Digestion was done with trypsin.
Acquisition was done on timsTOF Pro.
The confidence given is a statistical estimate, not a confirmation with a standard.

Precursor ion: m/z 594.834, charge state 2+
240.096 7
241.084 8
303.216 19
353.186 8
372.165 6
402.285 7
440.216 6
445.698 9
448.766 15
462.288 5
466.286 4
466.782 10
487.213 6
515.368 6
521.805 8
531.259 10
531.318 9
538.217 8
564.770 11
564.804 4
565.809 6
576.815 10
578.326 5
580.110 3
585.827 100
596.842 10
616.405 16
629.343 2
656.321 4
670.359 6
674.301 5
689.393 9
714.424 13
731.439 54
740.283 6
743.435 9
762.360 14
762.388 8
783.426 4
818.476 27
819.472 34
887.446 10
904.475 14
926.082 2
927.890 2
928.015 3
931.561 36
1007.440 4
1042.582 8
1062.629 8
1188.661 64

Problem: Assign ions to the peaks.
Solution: b2-H2O at 240.096; b2-NH3 at 241.084; y2 at 303.216; b3-H2O at 353.186; y3 at 402.285; b4-H2O at 440.216; y8 2+ at 466.286; y4 at 515.368; y9-NH3 2+ at 521.805; precursor-H2O 2+ at 585.827; b6 at 674.301; y6-NH3 at 714.424; y6 at 731.439; y7 at 818.476; y8 at 931.561; y9-NH3 at 1042.582; precursor at 1188.661

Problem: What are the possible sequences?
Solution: EQLSDTLVKR
Assignment confidence: confident, 99%

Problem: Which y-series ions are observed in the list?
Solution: y2, y3, y4, y6, y7 and y8.

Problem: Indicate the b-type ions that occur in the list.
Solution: b6.

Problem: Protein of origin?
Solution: Chaperone protein DnaK (dnaK, A5FGL1), residues 300 to 309.

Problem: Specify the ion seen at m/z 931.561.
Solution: For m/z 931.561, the assignment is y8: the last 8 residues (LSDTLVKR), charge 1+.